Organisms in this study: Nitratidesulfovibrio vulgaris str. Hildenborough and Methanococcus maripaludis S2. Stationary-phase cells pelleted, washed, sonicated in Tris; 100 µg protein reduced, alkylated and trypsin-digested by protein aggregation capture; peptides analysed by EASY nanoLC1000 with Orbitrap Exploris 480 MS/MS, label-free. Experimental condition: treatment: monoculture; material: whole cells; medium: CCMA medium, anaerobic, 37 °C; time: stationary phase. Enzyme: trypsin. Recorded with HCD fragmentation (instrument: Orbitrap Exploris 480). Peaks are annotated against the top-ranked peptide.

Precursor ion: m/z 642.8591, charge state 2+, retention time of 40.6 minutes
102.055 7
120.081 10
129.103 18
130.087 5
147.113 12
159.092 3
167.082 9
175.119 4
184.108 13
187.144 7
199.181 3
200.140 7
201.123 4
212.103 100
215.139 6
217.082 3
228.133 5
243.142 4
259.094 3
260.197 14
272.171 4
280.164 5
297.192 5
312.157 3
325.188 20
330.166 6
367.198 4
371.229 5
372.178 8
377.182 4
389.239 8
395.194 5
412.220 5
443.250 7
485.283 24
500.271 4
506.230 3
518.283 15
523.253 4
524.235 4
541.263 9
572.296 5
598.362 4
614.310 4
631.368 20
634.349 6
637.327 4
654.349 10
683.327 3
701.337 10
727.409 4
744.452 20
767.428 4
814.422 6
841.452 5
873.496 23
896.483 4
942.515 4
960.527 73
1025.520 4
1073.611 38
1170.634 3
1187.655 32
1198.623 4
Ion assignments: 147.113 y1 | 260.197 y2 | 389.239 y3 | 518.283 y4 | 631.368 y5 | 744.452 y6 | 873.496 y7 | 960.527 y8 | 1073.611 y9 | 1187.655 y10 | 212.103 b2 | 325.188 b3 | 412.220 b4 | 541.263 b5 | 654.349 b6 | 767.428 b7 | 896.483 b8 | 1025.520 b9 | 129.103 y1-H2O | 130.087 y1-NH3 | 371.229 y3-H2O | 500.271 y4-H2O | 942.515 y8-H2O | 1170.634 y10-NH3 | 395.194 b4-NH3 | 523.253 b5-H2O | 524.235 b5-NH3 | 637.327 b6-NH3 | 184.108 a2 | 297.192 a3 | 634.349 p-NH3²⁺ | 200.140 internal NI-CO | 201.123 internal IS | 217.082 internal SE | 228.133 internal NI | 259.094 internal EE | 312.157 internal ISE-H2O | 330.166 internal ISE | 372.178 internal IEE | 443.250 internal ISEI | 102.055 imm E
Peptide matches:
1. PNISEIIEEIK [99%]
Molecular formula: C57H97N13O20 | Monoisotopic mass: 1283.6973 Da | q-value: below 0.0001 | Protein: Flagella accessory protein C (flaC, Q6LWP0) | Protein's organism: Methanococcus maripaludis | Stretches of unproven order: none